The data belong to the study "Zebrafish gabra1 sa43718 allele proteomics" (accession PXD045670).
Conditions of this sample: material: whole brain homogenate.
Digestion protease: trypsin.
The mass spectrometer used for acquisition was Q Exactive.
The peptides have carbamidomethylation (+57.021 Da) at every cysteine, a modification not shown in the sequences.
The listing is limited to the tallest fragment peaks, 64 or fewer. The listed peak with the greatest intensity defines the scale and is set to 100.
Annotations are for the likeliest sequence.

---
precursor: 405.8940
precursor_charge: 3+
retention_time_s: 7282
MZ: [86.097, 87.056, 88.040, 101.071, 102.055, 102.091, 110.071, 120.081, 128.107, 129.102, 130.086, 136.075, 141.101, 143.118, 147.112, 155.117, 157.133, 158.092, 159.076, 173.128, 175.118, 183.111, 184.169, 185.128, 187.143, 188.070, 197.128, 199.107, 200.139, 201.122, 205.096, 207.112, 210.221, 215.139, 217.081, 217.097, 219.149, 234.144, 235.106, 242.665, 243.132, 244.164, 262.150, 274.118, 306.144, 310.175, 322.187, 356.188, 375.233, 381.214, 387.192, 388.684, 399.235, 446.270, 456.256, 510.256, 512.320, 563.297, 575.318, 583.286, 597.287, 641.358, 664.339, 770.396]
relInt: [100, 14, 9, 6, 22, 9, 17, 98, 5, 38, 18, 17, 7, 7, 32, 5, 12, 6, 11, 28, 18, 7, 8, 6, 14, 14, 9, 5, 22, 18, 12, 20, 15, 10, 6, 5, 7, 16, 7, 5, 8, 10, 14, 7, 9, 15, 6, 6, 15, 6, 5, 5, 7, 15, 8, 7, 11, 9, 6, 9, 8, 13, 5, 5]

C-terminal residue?
It is arginine (R).

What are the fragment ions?
imm L/I (86.097), imm E (102.055), y1-NH3 (158.092), y1 (175.118), y2 (262.150), y3 (375.233), b3 (399.235), y4 (446.270), b4 (512.320), y5 (575.318), b5 (641.358), b6 (770.396)

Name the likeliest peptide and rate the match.
IRELEEALSR
Conf.: 99%
Runners-up: none close

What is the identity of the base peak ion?
The peak at m/z 86.097 is the ion imm L/I, which here means the immonium ion of leucine or isoleucine.

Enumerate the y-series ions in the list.
y1, y2, y3, y4 and y5.

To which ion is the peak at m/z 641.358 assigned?
The m/z 641.358 peak is b5, meaning the first 5 residues (IRELE), charge 1+.

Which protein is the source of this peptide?
Lamin A (lmna, B3DKC5), residues 317 to 326.